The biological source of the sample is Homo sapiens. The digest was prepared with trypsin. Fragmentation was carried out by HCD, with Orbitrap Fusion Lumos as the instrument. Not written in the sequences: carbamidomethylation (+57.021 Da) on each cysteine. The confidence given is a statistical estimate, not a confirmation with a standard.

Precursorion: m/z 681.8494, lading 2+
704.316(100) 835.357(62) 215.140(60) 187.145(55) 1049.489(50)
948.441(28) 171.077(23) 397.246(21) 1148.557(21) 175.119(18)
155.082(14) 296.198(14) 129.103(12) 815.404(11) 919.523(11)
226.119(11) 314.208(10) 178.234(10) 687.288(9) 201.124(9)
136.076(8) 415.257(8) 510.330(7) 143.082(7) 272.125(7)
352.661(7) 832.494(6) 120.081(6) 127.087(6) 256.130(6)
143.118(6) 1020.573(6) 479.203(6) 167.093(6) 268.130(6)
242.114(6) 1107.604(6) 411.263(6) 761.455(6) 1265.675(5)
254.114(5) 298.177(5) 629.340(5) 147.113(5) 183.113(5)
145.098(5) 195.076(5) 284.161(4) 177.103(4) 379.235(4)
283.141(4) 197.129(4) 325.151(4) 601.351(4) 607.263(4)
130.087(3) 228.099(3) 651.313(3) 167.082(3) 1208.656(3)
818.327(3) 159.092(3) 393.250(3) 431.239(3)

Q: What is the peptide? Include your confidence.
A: TLVTIMPQGSCR
Reliability: 0.99

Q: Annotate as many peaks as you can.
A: 175.119 is y1; 183.113 is internal-VT-H2O; 187.145 is a2; 197.129 is b2-H2O; 201.124 is internal-VT; 215.140 is b2; 226.119 is internal-PQ; 283.141 is internal-PQG; 296.198 is b3-H2O; 314.208 is b3; 352.661 is y6(2+); 397.246 is b4-H2O; 415.257 is b4; 479.203 is y4; 510.330 is b5-H2O; 607.263 is y5; 687.288 is y6-NH3; 704.316 is y6; 818.327 is y7-NH3; 835.357 is y7; 948.441 is y8; 1049.489 is y9; 1148.557 is y10

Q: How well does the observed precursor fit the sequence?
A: The theoretical m/z is 681.8470, which gives an error of +3.5 ppm.